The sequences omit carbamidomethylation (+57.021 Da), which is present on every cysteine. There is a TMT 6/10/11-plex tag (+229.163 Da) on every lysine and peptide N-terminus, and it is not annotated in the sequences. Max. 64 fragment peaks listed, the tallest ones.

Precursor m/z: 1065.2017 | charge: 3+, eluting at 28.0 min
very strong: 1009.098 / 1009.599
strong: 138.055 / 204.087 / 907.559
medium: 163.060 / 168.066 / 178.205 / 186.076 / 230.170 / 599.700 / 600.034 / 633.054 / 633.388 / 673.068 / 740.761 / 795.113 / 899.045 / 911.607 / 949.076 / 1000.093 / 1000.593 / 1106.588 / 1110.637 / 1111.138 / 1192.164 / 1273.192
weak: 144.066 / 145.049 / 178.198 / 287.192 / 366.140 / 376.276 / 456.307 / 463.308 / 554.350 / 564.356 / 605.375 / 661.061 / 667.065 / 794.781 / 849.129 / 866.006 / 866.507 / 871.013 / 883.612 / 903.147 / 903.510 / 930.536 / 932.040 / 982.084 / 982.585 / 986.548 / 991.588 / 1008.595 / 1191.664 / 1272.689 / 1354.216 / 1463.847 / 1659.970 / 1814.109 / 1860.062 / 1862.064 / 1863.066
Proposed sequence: GPGIKPN[+1378.4757]QTSK with an M+1 precursor (0.90)
Molecular formula: C124[13C]12H229N20[15N]3O62 | Calculated mass: 3191.5787 Da | Cleavages seen: 6 of 10 | Protein: N-acetylglucosamine-6-sulfatase (Gns, Q8BFR4) | Organism: Mus musculus | Measured neutral mass: 3192.583 Da (M+1 peak) | Order not shown by the fragments: P2-I4, P6-Q8
Peaks accounted for:
376.276,y1
463.308,y2
564.356,y3
903.510,y6
287.192,b1
554.350,b4
911.607,b5
456.307,b5 2+
883.612,a5
138.055,HexNAc fragment
144.066,HexNAc fragment
168.066,HexNAc-2H2O
186.076,HexNAc-H2O
204.087,HexNAc
366.140,HexHexNAc
605.375,Y0 3+
673.068,Y1 3+
740.761,Y2 3+
794.781,Y3 3+
907.559,Y0 2+
1009.098,Y1 2+
1110.637,Y2 2+
1191.664,Y3 2+
1272.689,Y4 2+
1814.109,Y0
230.170,tag ion
795.113,Y3 3+ M+1
1009.599,Y1 2+ M+1
1111.138,Y2 2+ M+1
1192.164,Y3 2+ M+1
1273.192,Y4 2+ M+1

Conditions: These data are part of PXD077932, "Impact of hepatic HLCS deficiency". Taxon: Mus musculus. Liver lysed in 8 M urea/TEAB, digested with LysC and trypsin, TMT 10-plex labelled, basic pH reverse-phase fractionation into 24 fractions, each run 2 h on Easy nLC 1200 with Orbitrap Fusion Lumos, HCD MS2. The sample: run type: fraction series; material: liver; genotype: Hlcs floxed; time: 24 h fasted; tmt mix: eGFP-injected control and iCre-injected Hlcs liver knockout; fraction: 8. Proteolysis: trypsin. MS instrument: Orbitrap Fusion Lumos | fragmentation: HCD.